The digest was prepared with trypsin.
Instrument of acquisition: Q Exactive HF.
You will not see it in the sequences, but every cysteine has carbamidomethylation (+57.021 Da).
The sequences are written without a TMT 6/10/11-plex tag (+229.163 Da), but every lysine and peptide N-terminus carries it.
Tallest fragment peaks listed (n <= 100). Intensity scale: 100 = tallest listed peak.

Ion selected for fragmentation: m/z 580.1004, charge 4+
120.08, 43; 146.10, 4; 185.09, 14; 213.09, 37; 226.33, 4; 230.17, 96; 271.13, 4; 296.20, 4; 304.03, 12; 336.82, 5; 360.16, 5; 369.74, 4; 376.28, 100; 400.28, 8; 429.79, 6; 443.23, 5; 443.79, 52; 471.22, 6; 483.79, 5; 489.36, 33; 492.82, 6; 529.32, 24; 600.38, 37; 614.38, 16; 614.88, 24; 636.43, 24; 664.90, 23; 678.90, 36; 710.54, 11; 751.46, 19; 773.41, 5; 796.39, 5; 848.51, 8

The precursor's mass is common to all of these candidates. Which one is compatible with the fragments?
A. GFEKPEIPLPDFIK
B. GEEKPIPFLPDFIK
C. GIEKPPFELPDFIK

The peptide is GIEKPPFELPDFIK (C). Number of matched b and y ions: 6 for A, 6 for B and 10 for C.

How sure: confident
Interpreted peaks:
* 376.28 = y1
* 230.17 = intact tag
* 443.79 = b4++
* 120.08 = imm(F)
* 213.09 = int(PD)
* 678.90 = b8++
* 489.36 = y2
* 529.32 = b3
* 614.88 = b7++ 13C
* 636.43 = y3
* 751.46 = y4
* 614.38 = b7++
* 185.09 = int(PD-CO)
* 400.28 = b2
* 848.51 = y5
* 471.22 = int(PPFE)
* 360.16 = int(PDF)